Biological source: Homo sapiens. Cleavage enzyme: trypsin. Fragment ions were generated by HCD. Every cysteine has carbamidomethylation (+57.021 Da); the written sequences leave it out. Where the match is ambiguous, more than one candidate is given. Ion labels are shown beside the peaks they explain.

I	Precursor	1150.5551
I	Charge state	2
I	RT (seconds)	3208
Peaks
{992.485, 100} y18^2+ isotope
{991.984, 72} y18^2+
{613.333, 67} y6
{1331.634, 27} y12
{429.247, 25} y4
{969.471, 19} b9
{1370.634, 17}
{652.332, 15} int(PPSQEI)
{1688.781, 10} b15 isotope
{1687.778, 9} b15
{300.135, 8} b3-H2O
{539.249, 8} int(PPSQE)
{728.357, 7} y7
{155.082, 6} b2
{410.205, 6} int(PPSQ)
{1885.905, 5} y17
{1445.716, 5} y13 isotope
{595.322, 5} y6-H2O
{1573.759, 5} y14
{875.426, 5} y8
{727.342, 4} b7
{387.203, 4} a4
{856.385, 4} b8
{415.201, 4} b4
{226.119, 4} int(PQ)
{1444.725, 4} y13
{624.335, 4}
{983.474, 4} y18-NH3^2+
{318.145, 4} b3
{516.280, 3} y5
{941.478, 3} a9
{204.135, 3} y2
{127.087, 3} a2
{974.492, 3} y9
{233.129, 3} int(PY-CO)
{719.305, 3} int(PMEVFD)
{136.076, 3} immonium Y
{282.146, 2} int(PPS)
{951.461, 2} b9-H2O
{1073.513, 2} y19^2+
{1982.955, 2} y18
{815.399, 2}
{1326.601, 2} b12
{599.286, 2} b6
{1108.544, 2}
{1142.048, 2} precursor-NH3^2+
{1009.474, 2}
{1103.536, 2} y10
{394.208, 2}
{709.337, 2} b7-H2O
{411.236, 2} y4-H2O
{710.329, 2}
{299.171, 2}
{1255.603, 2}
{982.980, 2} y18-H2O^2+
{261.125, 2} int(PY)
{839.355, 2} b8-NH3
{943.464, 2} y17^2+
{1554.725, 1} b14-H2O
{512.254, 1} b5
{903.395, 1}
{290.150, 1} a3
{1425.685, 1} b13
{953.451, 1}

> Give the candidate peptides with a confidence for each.
GPYPPSQEIPMEVFDPSPQGK - 0.99

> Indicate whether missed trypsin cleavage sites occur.
Count: 0.

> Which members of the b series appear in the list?
b2, b3, b4, b5, b6, b7, b8, b9, b12, b13 and b15.

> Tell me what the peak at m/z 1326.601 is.
m/z 1326.601 is assigned as b12, that is, the first 12 residues (GPYPPSQEIPME), charge 1+.

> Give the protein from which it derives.
Voltage-dependent L-type calcium channel subunit beta-1 (CACNB1, Q02641), residues 10 to 30.